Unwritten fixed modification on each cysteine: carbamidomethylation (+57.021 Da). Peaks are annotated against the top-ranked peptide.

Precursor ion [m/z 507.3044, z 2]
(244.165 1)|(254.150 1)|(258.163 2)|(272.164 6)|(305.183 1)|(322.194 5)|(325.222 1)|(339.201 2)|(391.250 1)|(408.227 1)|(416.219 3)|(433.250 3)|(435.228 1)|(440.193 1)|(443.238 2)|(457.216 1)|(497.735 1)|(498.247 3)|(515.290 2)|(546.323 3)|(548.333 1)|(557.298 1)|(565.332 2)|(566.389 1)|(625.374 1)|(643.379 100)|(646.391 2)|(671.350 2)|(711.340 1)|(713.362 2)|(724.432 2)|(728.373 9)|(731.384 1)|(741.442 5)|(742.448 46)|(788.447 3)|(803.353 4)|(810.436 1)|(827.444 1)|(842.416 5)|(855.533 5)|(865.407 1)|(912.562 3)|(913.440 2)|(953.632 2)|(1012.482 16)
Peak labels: 244.165 a_3 | 254.150 b_3-H2O | 272.164 b_3 | 305.183 y_3 | 322.194 y_6++ | 339.201 int. PIQ | 416.219 y_4-NH3 | 546.323 y_5 | 625.374 y_6-H2O | 643.379 y_6 | 724.432 y_7-H2O | 742.448 y_7 | 855.533 y_8 | 912.562 y_9
Proposed peptides:
1. TGIVPIQTGK (prob. 99%)
Mods: none | Elemental formula: C45H80N12O14 | Monoisotopic mass: 1012.5917 Da | Mass error: +2.5 ppm | Matched intensity: 69% | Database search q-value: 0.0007 | Observed mass: 1012.594 Da | Order not shown by the fragments: I6-Q7, T8-K10

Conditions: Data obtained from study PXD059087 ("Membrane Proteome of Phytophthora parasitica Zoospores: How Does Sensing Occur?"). Organism of origin: Phytophthora nicotianae. Recorded for this sample: material: zoospore cell body membrane fraction; time: zoospore stage; medium: V8 liquid medium, then 2% water agar for 7 days, zoospores released in water; extract: membrane-enriched (Mem-PER), SDS-PAGE gel band in-gel tryptic digest. Digestion of the proteins employed trypsin. The measurements were made on timsTOF Pro.